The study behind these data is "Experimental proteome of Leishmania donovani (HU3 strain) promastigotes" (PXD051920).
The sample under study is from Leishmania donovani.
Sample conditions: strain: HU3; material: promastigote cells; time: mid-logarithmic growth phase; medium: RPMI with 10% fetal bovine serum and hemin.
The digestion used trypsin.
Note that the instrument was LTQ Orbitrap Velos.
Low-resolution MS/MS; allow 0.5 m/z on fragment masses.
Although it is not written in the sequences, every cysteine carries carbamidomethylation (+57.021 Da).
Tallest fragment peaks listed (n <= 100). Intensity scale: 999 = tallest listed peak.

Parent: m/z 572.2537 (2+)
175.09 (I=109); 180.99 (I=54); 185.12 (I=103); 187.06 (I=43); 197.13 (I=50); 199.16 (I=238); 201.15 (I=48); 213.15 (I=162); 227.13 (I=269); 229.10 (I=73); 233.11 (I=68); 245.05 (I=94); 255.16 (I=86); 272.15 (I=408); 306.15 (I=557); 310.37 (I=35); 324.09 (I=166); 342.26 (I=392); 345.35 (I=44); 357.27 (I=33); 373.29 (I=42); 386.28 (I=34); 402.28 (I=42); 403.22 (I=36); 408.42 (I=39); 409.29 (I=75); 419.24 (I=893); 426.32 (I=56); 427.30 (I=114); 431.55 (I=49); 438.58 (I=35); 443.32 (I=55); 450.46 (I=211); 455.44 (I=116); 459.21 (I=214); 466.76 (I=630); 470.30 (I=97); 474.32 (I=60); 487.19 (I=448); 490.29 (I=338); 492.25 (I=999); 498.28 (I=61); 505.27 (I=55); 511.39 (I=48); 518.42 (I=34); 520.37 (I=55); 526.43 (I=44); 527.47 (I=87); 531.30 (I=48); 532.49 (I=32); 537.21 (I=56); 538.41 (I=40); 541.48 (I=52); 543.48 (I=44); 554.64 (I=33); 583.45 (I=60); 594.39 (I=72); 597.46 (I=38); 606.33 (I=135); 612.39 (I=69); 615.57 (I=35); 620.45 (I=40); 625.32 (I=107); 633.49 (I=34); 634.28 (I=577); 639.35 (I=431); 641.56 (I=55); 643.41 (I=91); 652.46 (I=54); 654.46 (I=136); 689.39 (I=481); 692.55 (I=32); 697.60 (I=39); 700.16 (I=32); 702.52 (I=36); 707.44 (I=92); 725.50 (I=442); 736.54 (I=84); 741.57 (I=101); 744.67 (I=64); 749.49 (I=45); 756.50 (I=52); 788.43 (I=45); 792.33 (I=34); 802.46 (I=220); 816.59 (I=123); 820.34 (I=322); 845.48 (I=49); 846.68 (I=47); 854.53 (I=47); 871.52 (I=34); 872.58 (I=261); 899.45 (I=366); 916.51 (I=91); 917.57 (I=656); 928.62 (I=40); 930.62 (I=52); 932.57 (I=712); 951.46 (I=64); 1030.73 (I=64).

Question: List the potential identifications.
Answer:
* EDPYFWMR, probability 99%

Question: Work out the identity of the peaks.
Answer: y1 at 175.09, b2-H2O at 227.13, b2 at 245.05, y2 at 306.15, b3-H2O at 324.09, b3 at 342.26, y6^2+ at 450.46, y3-H2O at 474.32, b4-H2O at 487.19, y3 at 492.25, b4 at 505.27, b5-H2O at 634.28, y4 at 639.35, y5 at 802.46, b6-H2O at 820.34, y6 at 899.45, b7-H2O at 951.46

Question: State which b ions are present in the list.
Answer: b2, b3 and b4.